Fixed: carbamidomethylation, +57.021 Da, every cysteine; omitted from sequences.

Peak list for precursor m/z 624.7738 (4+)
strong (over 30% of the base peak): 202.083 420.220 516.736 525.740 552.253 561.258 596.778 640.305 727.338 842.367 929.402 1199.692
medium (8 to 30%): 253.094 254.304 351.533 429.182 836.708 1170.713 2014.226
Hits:
#1 DHARPNSNGTAASSSNSDSGYGSTR [90%]
Mods: none | Chemical formula: C96H150N36O43 | Explained intensity: 72% | Cleavages seen: 9 of 24 | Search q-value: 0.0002 | From protein: Forkhead box protein K1 (LOC113508737, A0A7E5X527) | Location: 211-235 | Measured neutral mass: 2495.066 Da | Order not fixed by the main ion series: D1-H2, A3-T10, S13-N16, G20-Y21, G22-R25
Peak assignments: 202.083: int(NS), 253.094: b2, 420.220: y4, 516.736: b10-H2O++, 525.740: b10++, 561.258: b11++, 596.778: b12++, 640.305: y6, 727.338: y7, 842.367: y8, 929.402: y9

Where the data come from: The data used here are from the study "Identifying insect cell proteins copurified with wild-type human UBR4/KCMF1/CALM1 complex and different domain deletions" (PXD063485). Sample species: Trichoplusia ni. Conditions of this sample: strain: High Five cells; material: purified recombinant human UBR4/KCMF1/CALM1 complex with copurified insect proteins; extract: HisTrap affinity and size-exclusion purification. Enzyme used for proteolysis: Asp-N. Tandem mass spectra were obtained on Orbitrap Exploris 480 by means of HCD fragmentation.